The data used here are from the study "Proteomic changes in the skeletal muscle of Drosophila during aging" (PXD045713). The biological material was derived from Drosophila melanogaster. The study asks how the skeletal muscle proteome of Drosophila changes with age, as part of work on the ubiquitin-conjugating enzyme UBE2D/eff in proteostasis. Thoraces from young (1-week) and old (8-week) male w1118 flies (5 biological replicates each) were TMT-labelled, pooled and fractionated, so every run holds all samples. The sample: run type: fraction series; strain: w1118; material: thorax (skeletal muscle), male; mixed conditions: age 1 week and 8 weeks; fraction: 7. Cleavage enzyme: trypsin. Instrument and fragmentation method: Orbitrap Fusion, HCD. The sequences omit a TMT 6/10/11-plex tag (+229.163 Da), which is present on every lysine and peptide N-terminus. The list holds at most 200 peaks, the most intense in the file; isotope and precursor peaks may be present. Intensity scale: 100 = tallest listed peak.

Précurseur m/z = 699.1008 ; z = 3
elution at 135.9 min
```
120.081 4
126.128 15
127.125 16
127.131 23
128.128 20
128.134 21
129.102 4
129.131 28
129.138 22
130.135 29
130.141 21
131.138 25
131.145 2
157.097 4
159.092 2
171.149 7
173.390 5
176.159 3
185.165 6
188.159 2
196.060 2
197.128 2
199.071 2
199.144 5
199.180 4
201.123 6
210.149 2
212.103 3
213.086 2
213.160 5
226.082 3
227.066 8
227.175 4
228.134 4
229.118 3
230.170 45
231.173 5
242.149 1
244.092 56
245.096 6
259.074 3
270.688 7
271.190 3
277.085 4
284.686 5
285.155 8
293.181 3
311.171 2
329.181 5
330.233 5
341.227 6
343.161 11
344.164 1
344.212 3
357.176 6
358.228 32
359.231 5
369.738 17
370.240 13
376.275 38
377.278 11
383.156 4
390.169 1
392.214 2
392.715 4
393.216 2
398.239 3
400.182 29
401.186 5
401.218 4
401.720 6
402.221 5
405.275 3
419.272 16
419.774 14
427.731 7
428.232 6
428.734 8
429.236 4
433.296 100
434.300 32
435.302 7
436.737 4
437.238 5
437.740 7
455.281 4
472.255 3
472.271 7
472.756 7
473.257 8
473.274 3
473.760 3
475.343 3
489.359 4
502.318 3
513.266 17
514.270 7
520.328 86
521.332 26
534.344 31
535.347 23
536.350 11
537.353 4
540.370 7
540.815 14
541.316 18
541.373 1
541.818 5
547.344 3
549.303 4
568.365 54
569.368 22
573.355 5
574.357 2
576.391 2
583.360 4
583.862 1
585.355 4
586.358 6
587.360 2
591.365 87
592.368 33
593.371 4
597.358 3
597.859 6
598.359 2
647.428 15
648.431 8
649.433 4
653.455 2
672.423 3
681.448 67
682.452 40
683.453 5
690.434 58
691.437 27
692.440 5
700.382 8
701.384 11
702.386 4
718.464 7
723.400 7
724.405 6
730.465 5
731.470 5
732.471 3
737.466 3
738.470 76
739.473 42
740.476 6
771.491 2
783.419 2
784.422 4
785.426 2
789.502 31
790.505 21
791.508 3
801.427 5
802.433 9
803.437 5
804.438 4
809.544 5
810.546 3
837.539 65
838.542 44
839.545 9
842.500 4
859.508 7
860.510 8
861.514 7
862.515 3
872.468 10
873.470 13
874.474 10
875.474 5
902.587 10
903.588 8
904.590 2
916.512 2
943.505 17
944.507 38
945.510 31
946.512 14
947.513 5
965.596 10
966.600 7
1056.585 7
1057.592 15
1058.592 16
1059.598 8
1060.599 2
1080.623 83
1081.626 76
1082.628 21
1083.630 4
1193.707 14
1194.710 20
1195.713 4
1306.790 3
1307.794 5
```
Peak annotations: 376.275 y1 +K, 433.296 y2 +G, 520.328 y3 +S, 591.365 y4 +A, 690.434 y5 +V, 789.502 y6 +V, 902.587 y7 +I, 358.228 b1 +Q, 455.281 b2 +P, 568.365 b3 +I, 681.448 b4 +I, 738.470 b5 +G, 837.539 b6 +V, 965.596 b7 +Q, 1080.623 b8 +D, 1193.707 b9 +I, 1306.790 b10 +I, 502.318 y3-H2O, 573.355 y4-H2O, 672.423 y5-H2O, 771.491 y6-H2O, 330.233 a1, 540.370 a3, 653.455 a4, 809.544 a6, 129.102 internal GV-CO, 157.097 internal GV, 171.149 internal VV-CO, 185.165 internal IV-CO, 199.144 internal VV, 199.180 internal II-CO, 201.123 internal DI-CO, 213.160 internal IV, 227.175 internal II, 228.134 internal VQ, 229.118 internal DI, 244.092 internal QD, 285.155 internal GVQ, 343.161 internal VQD, 357.176 internal QDI, 398.239 internal IGVQ, 400.182 internal GVQD, 230.170 tag ion, 126.128 reporter ion, 127.125 reporter ion, 127.131 reporter ion, 128.128 reporter ion, 128.134 reporter ion, 129.131 reporter ion, 129.138 reporter ion, 130.135 reporter ion, 130.141 reporter ion, 131.138 reporter ion, 131.145 reporter ion, 231.173 tag ion iso1, 245.096 internal QD iso1, 344.164 internal VQD iso1, 359.231 b1 iso1, 377.278 y1 iso1, 401.186 internal GVQD iso1, 434.300 y2 iso1, 435.302 y2 iso2, 521.332 y3 iso1, 541.373 a3 iso1, 569.368 b3 iso1, 574.357 y4-H2O iso1, 592.368 y4 iso1, 593.371 y4 iso2, 682.452 b4 iso1, 683.453 b4 iso2, 691.437 y5 iso1, 692.440 y5 iso2, 739.473 b5 iso1, 740.476 b5 iso2, 790.505 y6 iso1, 791.508 y6 iso2, 810.546 a6 iso1, 838.542 b6 iso1, 839.545 b6 iso2, 903.588 y7 iso1, 904.590 y7 iso2, 966.600 b7 iso1, 1081.626 b8 iso1, 1082.628 b8 iso2, 1083.630 b8 iso3, 1194.710 b9 iso1, 1195.713 b9 iso2, 1307.794 b10 iso1
Candidate sequences:
1) QPIIGVQDIIVVASGK [99%]
Modifications: only the fixed ones | Molecular formula: C90[13C]8H169N21[15N]2O26 | Share of listed intensity explained: 70% | Backbone bonds with an ion: 15 of 15 | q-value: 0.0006
Apparently also in the isolation window: NQIDTAALIEM[Oxidation]LTGK (3+, m/z 698.06): 472.271 b2, 534.344 y3, 585.355 b3, 647.428 y4, 700.382 b4, 801.427 b5, 872.468 b6, 943.505 b7, 1056.585 b8